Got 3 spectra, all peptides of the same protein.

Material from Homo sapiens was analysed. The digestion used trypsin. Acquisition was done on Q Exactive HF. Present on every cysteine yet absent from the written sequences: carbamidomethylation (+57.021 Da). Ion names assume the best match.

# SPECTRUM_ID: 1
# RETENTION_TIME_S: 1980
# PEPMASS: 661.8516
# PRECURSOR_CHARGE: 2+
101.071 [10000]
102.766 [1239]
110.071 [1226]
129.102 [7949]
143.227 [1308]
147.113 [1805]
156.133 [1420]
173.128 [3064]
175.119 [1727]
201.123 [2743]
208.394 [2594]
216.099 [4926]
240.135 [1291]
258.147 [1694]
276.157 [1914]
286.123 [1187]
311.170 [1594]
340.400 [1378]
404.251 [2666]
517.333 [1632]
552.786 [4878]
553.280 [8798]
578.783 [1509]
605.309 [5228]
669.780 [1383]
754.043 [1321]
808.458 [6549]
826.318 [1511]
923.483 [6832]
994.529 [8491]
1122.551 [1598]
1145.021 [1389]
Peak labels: {"147.113": "y1", "276.157": "y2", "404.251": "y3", "517.333": "y4", "808.458": "y7", "923.483": "y8", "994.529": "y9", "605.309": "y11++", "201.123": "b2", "129.102": "y1-H2O", "258.147": "y2-H2O", "552.786": "y10-H2O++", "553.280": "y10-NH3++", "311.170": "b3-H2O", "173.128": "a2", "216.099": "int. SQ", "101.071": "Q immonium"}
Leading candidate: LSQADGSFLKEK
Estimated probability: 99%
Alternatives: none close

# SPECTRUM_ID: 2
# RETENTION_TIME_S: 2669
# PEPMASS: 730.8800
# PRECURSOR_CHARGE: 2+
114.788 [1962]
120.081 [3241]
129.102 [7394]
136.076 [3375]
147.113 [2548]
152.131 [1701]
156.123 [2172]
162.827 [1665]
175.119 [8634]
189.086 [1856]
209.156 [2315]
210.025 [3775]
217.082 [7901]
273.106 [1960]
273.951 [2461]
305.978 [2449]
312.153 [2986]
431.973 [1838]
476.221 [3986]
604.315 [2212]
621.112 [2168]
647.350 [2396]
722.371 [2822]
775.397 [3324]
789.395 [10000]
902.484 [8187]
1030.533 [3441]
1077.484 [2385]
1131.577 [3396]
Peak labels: {"175.119": "y1", "476.221": "y3", "604.315": "y4", "789.395": "y6", "902.484": "y7", "1030.533": "y8", "1131.577": "y9", "217.082": "b2", "312.153": "b3-H2O", "189.086": "a2", "722.371": "prec-NH3++"}
Leading candidate: DTLTQLNAKWDR
Estimated probability: 99%
Alternatives: none close

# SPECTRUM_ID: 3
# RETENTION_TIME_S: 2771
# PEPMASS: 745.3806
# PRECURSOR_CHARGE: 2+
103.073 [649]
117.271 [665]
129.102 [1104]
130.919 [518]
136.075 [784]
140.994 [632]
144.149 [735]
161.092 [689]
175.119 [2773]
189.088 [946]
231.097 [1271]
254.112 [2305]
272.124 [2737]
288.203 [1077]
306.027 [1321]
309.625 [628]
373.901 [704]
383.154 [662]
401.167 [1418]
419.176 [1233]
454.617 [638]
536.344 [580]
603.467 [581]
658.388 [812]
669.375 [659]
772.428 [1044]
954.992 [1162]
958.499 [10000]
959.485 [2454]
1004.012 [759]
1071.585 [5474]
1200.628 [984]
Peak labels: {"175.119": "y1", "288.203": "y2", "658.388": "y5", "772.428": "y6", "958.499": "y8", "1071.585": "y9", "1200.628": "y10", "189.088": "b2", "419.176": "b4", "272.124": "b3-H2O", "401.167": "b4-H2O", "161.092": "a2", "231.097": "int. TE"}
Leading candidate: STTELGENLQELR
Estimated probability: 99%
Alternatives: none close

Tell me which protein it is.
Utrophin (UTRN, P46939).